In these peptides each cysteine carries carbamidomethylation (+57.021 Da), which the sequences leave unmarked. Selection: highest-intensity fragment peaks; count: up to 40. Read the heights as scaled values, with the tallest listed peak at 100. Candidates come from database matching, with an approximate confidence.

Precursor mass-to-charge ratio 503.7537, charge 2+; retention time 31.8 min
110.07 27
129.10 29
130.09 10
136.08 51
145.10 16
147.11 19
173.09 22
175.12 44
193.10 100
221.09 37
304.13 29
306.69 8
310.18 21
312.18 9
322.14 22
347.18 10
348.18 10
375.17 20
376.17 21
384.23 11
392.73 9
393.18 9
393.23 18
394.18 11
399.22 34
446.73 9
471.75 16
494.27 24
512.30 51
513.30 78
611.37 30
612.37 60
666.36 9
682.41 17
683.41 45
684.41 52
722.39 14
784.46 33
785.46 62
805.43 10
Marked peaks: 147.11 (y1), 310.18 (y2), 666.36 (y5), 446.73 (y7(2+)), 130.09 (y1-NH3), 136.08 (imm Y)
Peptide call: NPELQDYK
Conf.: highly likely, 90%
PTMs: none; Theoretical neutral mass: 1005.4767 Da; Matched intensity: 11%; Backbone bonds with an ion: 4 of 7

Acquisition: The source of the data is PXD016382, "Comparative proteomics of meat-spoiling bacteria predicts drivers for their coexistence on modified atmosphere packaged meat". The sample: material: bacterial cells; medium: meat simulation medium; time: exponential growth phase. Peptides were produced with trypsin as the protease. Tandem mass spectra were obtained on Q Exactive HF-X by means of HCD fragmentation.